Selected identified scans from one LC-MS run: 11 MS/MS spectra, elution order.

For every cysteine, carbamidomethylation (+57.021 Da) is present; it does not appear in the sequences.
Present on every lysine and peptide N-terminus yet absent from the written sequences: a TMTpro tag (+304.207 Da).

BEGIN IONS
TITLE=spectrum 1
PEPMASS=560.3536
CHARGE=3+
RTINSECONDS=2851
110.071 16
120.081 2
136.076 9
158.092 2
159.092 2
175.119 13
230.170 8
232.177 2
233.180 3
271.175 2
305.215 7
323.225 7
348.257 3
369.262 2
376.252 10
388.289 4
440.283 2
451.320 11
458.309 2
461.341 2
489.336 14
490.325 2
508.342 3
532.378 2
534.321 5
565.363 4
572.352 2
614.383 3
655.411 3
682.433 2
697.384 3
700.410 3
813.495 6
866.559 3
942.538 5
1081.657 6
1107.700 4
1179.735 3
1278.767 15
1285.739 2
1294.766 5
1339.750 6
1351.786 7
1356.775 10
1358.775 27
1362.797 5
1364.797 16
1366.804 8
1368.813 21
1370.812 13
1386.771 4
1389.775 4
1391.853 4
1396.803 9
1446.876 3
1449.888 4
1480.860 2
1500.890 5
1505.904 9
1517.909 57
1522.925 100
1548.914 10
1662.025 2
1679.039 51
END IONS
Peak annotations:
y1 175.12
y4 458.31
y5 572.35
y6 700.41
y7 813.50
y8 942.54
b1++ 369.26
b2 866.56
b3++ 490.33
b4 1107.70
b6 1278.77
b7 1391.85
y1-NH3 158.09
y2-NH3 271.18
parent 1679.04
whole tag 305.22
Match: KELQNGIIR, high

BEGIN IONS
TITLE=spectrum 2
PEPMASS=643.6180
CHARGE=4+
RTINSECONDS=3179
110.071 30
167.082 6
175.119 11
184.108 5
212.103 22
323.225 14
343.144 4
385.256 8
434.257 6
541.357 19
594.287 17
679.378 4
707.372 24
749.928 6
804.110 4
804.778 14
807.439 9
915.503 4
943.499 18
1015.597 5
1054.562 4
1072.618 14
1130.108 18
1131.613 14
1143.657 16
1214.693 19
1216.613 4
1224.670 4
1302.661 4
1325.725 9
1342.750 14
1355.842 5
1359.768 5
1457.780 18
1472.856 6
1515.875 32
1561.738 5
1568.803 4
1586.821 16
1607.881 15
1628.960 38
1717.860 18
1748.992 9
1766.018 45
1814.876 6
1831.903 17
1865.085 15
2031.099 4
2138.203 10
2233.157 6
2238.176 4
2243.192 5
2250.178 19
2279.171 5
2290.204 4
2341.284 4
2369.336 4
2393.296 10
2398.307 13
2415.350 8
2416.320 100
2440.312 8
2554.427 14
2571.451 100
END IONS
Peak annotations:
y1 175.12
y3 385.26
y4 541.36
y9 1355.84
y10 1515.88
y11 1628.96
y12 1766.02
y13 1865.09
y15 2138.20
b1 434.26
b2 594.29
b3 707.37
b5 943.50
b7 1216.61
b12 2031.10
y10-NH3++ 749.93
y12-NH3 1748.99
a3 679.38
a5 915.50
parent 2571.45
H immonium 110.07
Match: ECIVHLCVAKPDRPLR, very high

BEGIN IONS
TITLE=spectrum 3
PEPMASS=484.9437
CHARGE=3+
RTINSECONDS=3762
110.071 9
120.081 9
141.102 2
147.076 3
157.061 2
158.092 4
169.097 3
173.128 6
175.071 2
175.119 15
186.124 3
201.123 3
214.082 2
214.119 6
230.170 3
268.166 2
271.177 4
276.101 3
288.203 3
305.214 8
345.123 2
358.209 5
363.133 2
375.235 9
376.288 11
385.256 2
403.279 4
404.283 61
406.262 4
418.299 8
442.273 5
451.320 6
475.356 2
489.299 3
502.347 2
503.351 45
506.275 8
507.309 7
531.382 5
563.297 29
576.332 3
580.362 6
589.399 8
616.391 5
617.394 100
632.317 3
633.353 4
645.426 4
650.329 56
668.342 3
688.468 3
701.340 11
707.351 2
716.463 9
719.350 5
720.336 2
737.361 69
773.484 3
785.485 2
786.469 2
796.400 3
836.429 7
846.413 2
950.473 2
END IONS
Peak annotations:
y1 175.12
y2 288.20
y3 375.24
y4 506.28
y5 563.30
y6 650.33
y7 737.36
y8 836.43
y9 950.47
b1 404.28
b2 503.35
b3 617.39
b4 716.46
y1-NH3 158.09
y2-NH3 271.18
y3-NH3 358.21
y6-H2O 632.32
y7-H2O 719.35
y7-NH3 720.34
b5-H2O 785.49
b5-NH3 786.47
a1 376.29
a2 475.36
a3 589.40
a4 688.47
int SS-CO 147.08
int SS-H2O 157.06
int SL-CO 173.13
int SS 175.07
int VN-CO 186.12
int SL 201.12
int VN 214.12
int SGM 276.10
int SSGM 363.13
whole tag 305.21
Match: VVNVSSGMSLR, very high

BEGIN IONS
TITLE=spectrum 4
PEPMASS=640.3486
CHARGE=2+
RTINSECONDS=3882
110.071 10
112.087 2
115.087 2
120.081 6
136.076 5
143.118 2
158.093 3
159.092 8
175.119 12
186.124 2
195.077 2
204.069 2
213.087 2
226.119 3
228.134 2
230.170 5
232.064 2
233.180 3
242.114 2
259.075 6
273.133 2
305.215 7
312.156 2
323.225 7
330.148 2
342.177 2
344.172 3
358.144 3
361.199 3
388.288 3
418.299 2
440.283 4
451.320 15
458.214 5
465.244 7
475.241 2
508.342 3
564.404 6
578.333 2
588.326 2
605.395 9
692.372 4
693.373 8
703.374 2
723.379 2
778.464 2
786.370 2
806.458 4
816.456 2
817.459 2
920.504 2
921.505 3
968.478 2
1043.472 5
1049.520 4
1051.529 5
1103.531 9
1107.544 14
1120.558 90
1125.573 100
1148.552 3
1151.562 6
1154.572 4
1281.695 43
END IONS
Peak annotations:
y1 175.12
y2 361.20
y3 475.24
y4 588.33
b1 465.24
b2 578.33
b3 692.37
y1-NH3 158.09
y2-NH3 344.17
y3-NH3 458.21
R-NH3 immonium 112.09
W immonium 159.09
whole tag 305.22
Match: CININWR, high

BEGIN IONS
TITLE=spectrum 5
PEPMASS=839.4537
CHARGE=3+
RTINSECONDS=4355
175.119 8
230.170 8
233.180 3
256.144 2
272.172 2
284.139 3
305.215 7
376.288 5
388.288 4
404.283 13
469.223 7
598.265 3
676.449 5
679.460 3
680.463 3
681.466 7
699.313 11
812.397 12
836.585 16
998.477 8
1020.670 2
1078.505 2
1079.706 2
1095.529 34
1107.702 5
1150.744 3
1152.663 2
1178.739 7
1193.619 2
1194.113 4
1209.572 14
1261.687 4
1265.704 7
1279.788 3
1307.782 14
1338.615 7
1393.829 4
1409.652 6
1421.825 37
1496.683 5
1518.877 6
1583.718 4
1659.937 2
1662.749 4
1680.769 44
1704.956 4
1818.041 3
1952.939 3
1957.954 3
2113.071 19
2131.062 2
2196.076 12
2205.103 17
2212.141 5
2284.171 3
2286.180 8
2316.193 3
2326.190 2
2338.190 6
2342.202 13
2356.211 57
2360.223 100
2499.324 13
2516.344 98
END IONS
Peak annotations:
y1 175.12
y3 469.22
y4 598.27
y5 699.31
y6 812.40
y7 998.48
y8 1095.53
y9 1209.57
y10 1338.62
y11 1409.65
y12 1496.68
y13 1583.72
y14 1680.77
y15 2113.07
b1 404.28
b2 836.59
b4 1020.67
b5 1107.70
b6 1178.74
b7 1307.78
b8 1421.83
b9 1518.88
b10 1704.96
b11 1818.04
y8-NH3 1078.51
y14-H2O 1662.75
a1 376.29
a5 1079.71
a6 1150.74
a7 1279.79
a8 1393.83
parent 2516.34
int PW-CO 256.14
int PW 284.14
whole tag 305.22
Match: VKPSSAENPWLTEYMR, very high

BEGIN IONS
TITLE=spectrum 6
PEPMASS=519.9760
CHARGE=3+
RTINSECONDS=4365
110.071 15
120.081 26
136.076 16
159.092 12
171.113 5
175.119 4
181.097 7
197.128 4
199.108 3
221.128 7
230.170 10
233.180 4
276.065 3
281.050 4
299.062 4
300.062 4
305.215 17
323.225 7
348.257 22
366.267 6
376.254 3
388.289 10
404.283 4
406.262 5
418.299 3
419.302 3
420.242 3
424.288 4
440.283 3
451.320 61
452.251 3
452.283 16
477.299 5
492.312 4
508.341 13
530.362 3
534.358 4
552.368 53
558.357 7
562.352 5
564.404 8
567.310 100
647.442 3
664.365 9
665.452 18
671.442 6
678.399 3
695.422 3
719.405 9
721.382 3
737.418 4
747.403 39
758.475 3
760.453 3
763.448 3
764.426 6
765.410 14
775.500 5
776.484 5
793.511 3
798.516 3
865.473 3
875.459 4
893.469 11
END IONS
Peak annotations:
y1 451.32
y2 552.37
y3 665.45
y4 793.51
b1 452.28
b2 567.31
b3 664.37
b4 765.41
b5 893.47
y2-H2O 534.36
y3-H2O 647.44
y4-H2O 775.50
y4-NH3 776.48
b4-H2O 747.40
b5-H2O 875.46
a1 424.29
a4 737.42
a5 865.47
int PT-CO 171.11
int PT-H2O 181.10
int PT 199.11
F immonium 120.08
whole tag 305.22
Match: FDPTQLTK, very high

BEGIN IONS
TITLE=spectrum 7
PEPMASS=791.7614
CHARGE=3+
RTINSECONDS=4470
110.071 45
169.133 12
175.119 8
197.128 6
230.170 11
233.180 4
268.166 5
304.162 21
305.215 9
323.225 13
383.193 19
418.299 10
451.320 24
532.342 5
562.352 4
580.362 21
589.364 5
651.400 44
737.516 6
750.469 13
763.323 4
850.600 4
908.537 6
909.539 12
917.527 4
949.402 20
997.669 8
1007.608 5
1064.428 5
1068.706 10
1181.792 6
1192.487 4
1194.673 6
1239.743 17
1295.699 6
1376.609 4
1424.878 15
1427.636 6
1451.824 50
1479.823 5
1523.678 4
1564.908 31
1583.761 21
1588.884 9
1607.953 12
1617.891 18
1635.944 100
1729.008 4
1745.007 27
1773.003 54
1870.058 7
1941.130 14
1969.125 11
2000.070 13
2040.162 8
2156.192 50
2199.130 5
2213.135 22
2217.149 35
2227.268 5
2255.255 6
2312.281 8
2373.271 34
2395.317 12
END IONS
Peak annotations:
y1 175.12
y2 304.16
y6 763.32
y7 949.40
y8 1064.43
y9 1192.49
y11 1376.61
y12 1523.68
b1 737.52
b2 850.60
b3 997.67
b4 1068.71
b5 1181.79
b7 1424.88
parent 2373.27
whole tag 305.22
Match: KIFALQDWSQEDER, high

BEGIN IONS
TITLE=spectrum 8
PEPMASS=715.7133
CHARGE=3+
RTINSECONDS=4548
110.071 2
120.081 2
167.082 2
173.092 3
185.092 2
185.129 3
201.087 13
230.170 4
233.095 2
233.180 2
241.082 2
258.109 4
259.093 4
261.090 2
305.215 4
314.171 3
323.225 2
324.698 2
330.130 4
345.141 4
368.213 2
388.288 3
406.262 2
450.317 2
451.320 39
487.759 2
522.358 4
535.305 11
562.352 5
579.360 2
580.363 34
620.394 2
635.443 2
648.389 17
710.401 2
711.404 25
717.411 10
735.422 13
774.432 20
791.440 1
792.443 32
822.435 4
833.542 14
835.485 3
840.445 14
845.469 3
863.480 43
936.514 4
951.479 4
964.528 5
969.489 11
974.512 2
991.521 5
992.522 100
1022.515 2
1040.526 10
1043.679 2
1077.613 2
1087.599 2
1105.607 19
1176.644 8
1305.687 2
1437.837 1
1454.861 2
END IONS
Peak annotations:
y1 451.32
y2 580.36
y3 711.40
y4 840.45
y5 969.49
y6 1040.53
b1 406.26
b2 535.31
b3 648.39
b4 735.42
b5 792.44
b6 863.48
b7 992.52
b8 1105.61
b9 1176.64
b10 1305.69
y2-H2O 562.35
y4-H2O 822.44
y5-H2O 951.48
y6-H2O 1022.52
b4-H2O 717.41
b5-H2O 774.43
b6-H2O 845.47
b7-H2O 974.51
b8-H2O 1087.60
a3 620.39
a6 835.49
a7 964.53
a8 1077.61
int AE-CO 173.09
int IA 185.13
int AE 201.09
int EM-CO 233.10
int EE-H2O 241.08
int GAE 258.11
int EE 259.09
int EM 261.09
int AEI 314.17
int AEE 330.13
int SGAE 345.14
whole tag 305.22
Match: TEISGAEIAEEMEK, very high

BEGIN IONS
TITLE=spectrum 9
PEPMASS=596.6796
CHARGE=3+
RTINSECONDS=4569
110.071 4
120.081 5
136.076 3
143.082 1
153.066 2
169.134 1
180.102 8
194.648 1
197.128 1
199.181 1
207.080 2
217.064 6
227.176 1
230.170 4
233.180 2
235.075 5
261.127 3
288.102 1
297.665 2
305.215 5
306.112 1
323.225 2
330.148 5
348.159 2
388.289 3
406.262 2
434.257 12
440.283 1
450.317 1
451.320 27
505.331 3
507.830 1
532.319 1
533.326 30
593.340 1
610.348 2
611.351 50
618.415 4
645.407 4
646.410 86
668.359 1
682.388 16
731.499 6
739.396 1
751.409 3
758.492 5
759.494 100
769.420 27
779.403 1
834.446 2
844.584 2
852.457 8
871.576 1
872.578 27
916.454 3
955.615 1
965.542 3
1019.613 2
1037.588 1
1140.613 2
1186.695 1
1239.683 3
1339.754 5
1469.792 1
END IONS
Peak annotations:
y1 451.32
y2 611.35
y3 682.39
y4 769.42
y5 916.45
b1 434.26
b2 533.33
b3 646.41
b4 759.49
b5 872.58
b6 1019.61
y2-H2O 593.34
y2-NH3++ 297.67
y4-H2O 751.41
y5-CH4SO 852.46
y6-CH4SO 965.54
b6-CH4SO 955.62
a1 406.26
a2 505.33
a3 618.42
a4 731.50
a5 844.58
int LL-CO 199.18
int M[Oxidation]S-CO 207.08
int M[Oxidation]S-H2O 217.06
int LL 227.18
int M[Oxidation]S 235.08
int LM[Oxidation] 261.13
int M[Oxidation]SA-H2O 288.10
int M[Oxidation]SA 306.11
int LM[Oxidation]S-H2O 330.15
int LM[Oxidation]S 348.16
whole tag 305.22
Match: EVLLLM[Oxidation]SACK, very high

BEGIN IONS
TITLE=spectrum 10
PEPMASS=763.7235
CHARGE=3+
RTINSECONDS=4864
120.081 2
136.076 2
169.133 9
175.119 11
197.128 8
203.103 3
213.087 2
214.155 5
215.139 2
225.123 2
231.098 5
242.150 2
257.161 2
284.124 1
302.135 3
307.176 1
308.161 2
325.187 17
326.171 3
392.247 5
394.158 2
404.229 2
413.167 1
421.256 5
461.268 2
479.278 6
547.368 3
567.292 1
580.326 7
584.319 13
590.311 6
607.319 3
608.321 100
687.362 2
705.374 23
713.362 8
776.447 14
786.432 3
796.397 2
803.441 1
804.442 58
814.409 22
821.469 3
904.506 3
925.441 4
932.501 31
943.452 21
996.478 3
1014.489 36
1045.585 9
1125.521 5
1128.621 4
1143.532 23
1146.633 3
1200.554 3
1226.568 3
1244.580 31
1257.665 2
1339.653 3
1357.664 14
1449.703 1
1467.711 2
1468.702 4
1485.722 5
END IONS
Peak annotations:
y1 175.12
y3 421.26
y4 584.32
y5 713.36
y6 814.41
y7 943.45
y8 1014.49
y9 1143.53
y10 1244.58
y11 1357.66
y12 1485.72
b1 392.25
b2 479.28
b3 608.32
b4 705.37
b5 804.44
b6 932.50
b7 1045.59
b8 1146.63
y2-NH3 257.16
y3-NH3 404.23
y4-NH3 567.29
y6-H2O 796.40
y7-H2O 925.44
y8-H2O 996.48
y9-H2O 1125.52
y10-H2O 1226.57
y11-H2O 1339.65
y12-H2O 1467.71
y12-NH3 1468.70
b2-H2O 461.27
b3-H2O 590.31
b4-H2O 687.36
b5-H2O 786.43
b8-H2O 1128.62
b9-H2O 1257.67
a3 580.33
a5 776.45
a6 904.51
int PV-CO 169.13
int PV 197.13
int TE-CO 203.10
int TE-H2O 213.09
int QL-CO 214.16
int LT 215.14
int TE 231.10
int QL 242.15
int TEA-H2O 284.12
int TEA 302.14
int EPV-H2O 308.16
int PVQ 325.19
int EPV 326.17
int TEY 394.16
F immonium 120.08
Y immonium 136.08
Match: SSEPVQLTEAETEYFVR, very high

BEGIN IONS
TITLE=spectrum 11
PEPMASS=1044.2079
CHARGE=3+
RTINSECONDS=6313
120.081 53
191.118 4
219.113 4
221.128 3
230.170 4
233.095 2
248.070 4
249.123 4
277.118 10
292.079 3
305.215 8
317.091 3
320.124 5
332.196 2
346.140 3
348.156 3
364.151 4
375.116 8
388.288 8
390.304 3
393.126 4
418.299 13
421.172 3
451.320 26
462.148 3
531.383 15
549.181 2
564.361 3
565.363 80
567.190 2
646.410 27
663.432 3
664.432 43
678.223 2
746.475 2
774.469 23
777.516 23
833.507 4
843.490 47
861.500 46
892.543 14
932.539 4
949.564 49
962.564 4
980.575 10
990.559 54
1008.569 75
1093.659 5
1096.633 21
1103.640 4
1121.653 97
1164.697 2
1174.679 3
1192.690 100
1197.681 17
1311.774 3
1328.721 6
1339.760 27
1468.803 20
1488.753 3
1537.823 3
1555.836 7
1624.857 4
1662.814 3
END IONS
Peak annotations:
y1 451.32
y2 565.36
y3 664.43
y4 777.52
y5 892.54
y6 949.56
y7 1096.63
y8 1197.68
y9 1328.72
y10 1488.75
y12 1662.81
b1 418.30
b2 531.38
b3 646.41
b4 774.47
b5 861.50
b6 1008.57
b7 1121.65
b8 1192.69
b9 1339.76
b10 1468.80
b11 1555.84
y6-NH3 932.54
b5-H2O 843.49
b6-H2O 990.56
b7-H2O 1103.64
b8-H2O 1174.68
b11-H2O 1537.82
b12-H2O 1624.86
a1 390.30
a4 746.48
a5 833.51
a6 980.58
a7 1093.66
a8 1164.70
int AF-CO 191.12
int AF 219.11
int TF-CO 221.13
int MT 233.10
int SC 248.07
int TF 249.12
int FE 277.12
int CM 292.08
int FGD 320.12
int FLA 332.20
int FES-H2O 346.14
int AFE 348.16
int FES 364.15
int CMT-H2O 375.12
int CMT 393.13
int TFGD 421.17
F immonium 120.08
whole tag 305.22
Match: LIDQSFLAFESSCMTFGDLVNK, very high

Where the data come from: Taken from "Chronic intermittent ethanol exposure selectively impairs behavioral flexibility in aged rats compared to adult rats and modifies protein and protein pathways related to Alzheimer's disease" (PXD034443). This sample is of Rattus norvegicus origin. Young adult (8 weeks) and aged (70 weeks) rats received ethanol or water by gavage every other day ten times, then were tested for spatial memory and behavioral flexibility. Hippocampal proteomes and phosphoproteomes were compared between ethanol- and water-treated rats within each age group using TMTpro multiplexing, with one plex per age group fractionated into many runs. Conditions of this sample: material: hippocampus; time: young adult (8 weeks old at start); tmt mix: ethanol gavage and water gavage rats; fraction: 11. The proteins were cleaved with trypsin. Mass spectrometer: Q Exactive HF.